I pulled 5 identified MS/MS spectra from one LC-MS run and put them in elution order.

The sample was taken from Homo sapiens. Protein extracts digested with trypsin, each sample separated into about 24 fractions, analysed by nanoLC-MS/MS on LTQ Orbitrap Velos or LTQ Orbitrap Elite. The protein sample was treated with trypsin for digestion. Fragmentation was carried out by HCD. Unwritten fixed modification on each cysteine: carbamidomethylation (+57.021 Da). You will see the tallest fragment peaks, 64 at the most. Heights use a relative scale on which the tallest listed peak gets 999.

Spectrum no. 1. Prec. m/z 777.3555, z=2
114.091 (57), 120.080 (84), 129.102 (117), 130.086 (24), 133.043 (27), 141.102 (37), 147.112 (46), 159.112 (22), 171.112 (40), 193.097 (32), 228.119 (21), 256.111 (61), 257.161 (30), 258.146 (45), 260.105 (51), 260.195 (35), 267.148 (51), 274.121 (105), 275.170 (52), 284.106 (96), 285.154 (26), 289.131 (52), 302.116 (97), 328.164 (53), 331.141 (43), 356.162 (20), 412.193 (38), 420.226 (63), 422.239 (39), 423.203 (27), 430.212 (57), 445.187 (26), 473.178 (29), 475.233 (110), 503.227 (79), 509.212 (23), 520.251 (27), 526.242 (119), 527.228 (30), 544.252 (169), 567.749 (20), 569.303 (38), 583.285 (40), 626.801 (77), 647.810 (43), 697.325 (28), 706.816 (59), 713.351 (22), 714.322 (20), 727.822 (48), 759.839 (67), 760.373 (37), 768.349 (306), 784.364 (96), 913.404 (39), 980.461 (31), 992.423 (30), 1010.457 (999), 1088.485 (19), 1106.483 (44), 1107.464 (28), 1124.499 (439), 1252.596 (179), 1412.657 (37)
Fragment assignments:
  147.112 y1+
  260.195 y2+
  420.226 y3+
  583.285 y4+
  697.325 y5+
  784.364 y6+
  913.404 y7+
  1010.457 y8+
  1124.499 y9+
  1252.596 y10+
  626.801 y10++
  706.816 y11++
  302.116 b2+
  430.212 b3+
  544.252 b4+
  567.749 b9++
  129.102 y1-H2O+
  130.086 y1-NH3+
  1106.483 y9-H2O+
  1107.464 y9-NH3+
  284.106 b2-H2O+
  526.242 b4-H2O+
  527.228 b4-NH3+
  114.091 a1+
  274.121 a2+
  768.349 precursor-H2O++
  289.131 int CK
  133.043 immonium C(cam)
Interpretation: [Acetyl]-VCKNPESNYCLK (99%)
Error: -3.2 ppm
Share of listed intensity explained: 70%
From protein: All-trans-retinol dehydrogenase [NAD(+)] ADH1B (ADH1B, P00325)
Observed mass: 1552.696 Da
Order not shown by the fragments: none

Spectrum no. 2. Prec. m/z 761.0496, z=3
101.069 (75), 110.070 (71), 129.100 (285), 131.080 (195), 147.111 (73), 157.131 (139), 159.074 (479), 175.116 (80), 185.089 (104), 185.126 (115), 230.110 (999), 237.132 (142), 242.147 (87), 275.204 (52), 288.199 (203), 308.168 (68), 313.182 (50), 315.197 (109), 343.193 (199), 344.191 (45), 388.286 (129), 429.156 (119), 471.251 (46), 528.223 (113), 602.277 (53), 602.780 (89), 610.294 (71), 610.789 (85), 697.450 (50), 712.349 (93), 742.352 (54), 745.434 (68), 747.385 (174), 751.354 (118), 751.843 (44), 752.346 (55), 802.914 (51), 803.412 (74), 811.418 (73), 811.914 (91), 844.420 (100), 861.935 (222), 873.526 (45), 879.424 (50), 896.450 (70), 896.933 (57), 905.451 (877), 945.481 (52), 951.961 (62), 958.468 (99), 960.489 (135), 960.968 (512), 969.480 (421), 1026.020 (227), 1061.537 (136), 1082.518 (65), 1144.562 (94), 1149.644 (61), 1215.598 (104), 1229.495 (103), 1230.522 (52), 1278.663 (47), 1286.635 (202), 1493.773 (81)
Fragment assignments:
  147.111 y1+
  275.204 y2+
  388.286 y3+
  745.434 y6+
  873.526 y7+
  1149.644 y9+
  1493.773 y12+
  747.385 y12++
  811.418 y13++
  861.935 y14++
  905.451 y15++
  969.480 y16++
  1026.020 y17++
  1061.537 y18++
  159.074 b2+
  230.110 b3+
  343.193 b4+
  471.251 b5+
  129.100 y1-H2O+
  308.168 y5-NH3++
  896.450 y15-H2O++
  896.933 y15-NH3++
  960.968 y16-NH3++
  131.080 a2+
  315.197 a4+
  157.131 int AL-CO
  185.126 int AL
  242.147 int LQ
  313.182 int ALQ
  101.069 immonium Q
  811.914 y13++ M+1
Interpretation: SAALQSTQSQEEFKLEDLKK isolated at M+1 (90%)
Share of listed intensity explained: 68%
From protein: Axin interactor, dorsalization-associated protein (AIDA, Q96BJ3)
Observed mass: 2280.127 Da (M+1 peak)
Order not shown by the fragments: S1-A2, S9-E11, E12-F13, L15-D17

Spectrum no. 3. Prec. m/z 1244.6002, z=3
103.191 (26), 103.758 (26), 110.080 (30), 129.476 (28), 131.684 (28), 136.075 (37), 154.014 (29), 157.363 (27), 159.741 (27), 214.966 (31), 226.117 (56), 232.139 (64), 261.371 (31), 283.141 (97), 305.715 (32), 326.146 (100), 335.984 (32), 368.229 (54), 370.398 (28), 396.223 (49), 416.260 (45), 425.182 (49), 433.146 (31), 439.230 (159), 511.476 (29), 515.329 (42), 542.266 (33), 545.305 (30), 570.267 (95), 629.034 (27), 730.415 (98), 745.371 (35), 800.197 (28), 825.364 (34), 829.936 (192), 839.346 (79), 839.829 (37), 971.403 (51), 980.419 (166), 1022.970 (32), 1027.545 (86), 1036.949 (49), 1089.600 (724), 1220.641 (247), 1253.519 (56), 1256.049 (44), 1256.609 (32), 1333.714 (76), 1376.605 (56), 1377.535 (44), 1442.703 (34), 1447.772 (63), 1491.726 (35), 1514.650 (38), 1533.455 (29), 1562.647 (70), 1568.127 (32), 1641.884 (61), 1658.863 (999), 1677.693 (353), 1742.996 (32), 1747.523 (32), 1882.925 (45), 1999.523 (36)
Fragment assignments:
  232.139 y2+
  416.260 y4+
  515.329 y5+
  730.415 y7+
  1089.600 y10+
  545.305 y10++
  1220.641 y11+
  1333.714 y12+
  1447.772 y13+
  1658.863 y15+
  829.936 y15++
  1027.545 y19++
  425.182 b3+
  1376.605 b13+
  1562.647 b15+
  1677.693 b16+
  839.346 b16++
  980.419 b19++
  1036.949 b20++
  1256.049 b24++
  971.403 b19-H2O++
  283.141 a2+
  226.117 int PQ
  326.146 int PNN
  396.223 int PQGI
  439.230 int IPNN
  570.267 int PNNLM
  136.075 immonium Y
Interpretation: YFNPTGAHASGCIGEDPQGIPNNLMPYVSQVAIGR isolated at M+1 (90%)
Share of listed intensity explained: 77%
From protein: UDP-glucose 4-epimerase (GALE, Q14376)
Observed mass: 3730.779 Da (M+1 peak)
Order not shown by the fragments: Y1-N3, P4-I13, G14-E15, P17-G19, P21-N22, P26-V28, S29-Q30, A32-I33, G34-R35

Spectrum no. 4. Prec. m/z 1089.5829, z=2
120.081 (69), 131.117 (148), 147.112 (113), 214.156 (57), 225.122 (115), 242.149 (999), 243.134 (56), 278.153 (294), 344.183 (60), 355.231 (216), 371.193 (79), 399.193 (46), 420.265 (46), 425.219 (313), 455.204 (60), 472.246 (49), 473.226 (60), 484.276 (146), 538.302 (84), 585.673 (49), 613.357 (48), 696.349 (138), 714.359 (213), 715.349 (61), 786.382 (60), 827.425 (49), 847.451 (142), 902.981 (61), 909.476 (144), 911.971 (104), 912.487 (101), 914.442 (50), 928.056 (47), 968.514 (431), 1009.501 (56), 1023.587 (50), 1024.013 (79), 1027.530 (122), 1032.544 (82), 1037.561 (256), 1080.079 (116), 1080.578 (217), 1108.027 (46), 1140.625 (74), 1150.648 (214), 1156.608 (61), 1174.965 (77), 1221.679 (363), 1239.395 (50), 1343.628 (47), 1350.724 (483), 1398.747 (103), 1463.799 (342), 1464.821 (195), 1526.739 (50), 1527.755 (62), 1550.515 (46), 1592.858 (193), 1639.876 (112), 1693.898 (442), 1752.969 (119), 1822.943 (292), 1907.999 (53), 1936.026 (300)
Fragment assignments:
  147.112 y1+
  278.153 y2+
  425.219 y3+
  538.302 y4+
  909.476 y7+
  1037.561 y8+
  1150.648 y9+
  1221.679 y10+
  1350.724 y11+
  1463.799 y12+
  1592.858 y13+
  1693.898 y14+
  847.451 y14++
  1822.943 y15+
  911.971 y15++
  1936.026 y16+
  968.514 y16++
  1032.544 y17++
  242.149 b2+
  355.231 b3+
  484.276 b4+
  714.359 b6+
  1027.530 b9+
  1140.625 b10+
  1639.876 b14+
  1752.969 b15+
  902.981 y15-H2O++
  225.122 b2-NH3+
  696.349 b6-H2O+
  1009.501 b9-H2O+
  214.156 a2+
  1080.079 precursor-H2O++
  1080.578 precursor-NH3++
  243.134 int LE
  371.193 int QLE
  120.081 immonium F
Interpretation: LQLETEIEALKEELLFMK isolated at M+1 (90%)
Share of listed intensity explained: 80%
From protein: Keratin, type I cytoskeletal 18 (KRT18, P05783)
Observed mass: 2177.151 Da (M+1 peak)
Order not shown by the fragments: E12-L14

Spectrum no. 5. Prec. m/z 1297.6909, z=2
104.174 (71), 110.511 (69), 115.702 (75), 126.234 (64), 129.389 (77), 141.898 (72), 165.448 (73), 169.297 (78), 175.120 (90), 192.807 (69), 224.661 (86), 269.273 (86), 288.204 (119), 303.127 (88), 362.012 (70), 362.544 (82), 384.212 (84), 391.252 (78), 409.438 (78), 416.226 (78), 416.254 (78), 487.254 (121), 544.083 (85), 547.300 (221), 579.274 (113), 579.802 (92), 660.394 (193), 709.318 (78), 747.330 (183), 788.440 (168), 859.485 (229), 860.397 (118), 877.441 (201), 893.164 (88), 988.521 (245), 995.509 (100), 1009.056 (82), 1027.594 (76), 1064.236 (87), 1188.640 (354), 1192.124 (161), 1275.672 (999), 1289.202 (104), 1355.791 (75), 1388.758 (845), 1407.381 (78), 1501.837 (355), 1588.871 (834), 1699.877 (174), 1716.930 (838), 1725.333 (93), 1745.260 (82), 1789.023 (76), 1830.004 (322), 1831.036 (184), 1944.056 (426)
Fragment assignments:
  175.120 y1+
  288.204 y2+
  416.254 y3+
  547.300 y4+
  660.394 y5+
  788.440 y6+
  859.485 y7+
  988.521 y8+
  1188.640 y10+
  1275.672 y11+
  1388.758 y12+
  1501.837 y13+
  1588.871 y14+
  1716.930 y15+
  1830.004 y16+
  1944.056 y17+
  579.274 b5+
  877.441 b8+
  747.330 b7-NH3+
  303.127 int SSQ
Interpretation: YSSQLANLQSLLSSLEAQLMQIR isolated at M+1 (90%)
Share of listed intensity explained: 68%
From protein: Keratin, type I cytoskeletal 20 (KRT20, P35900)
Observed mass: 2593.367 Da (M+1 peak)
Order not shown by the fragments: Y1-L5, S14-L15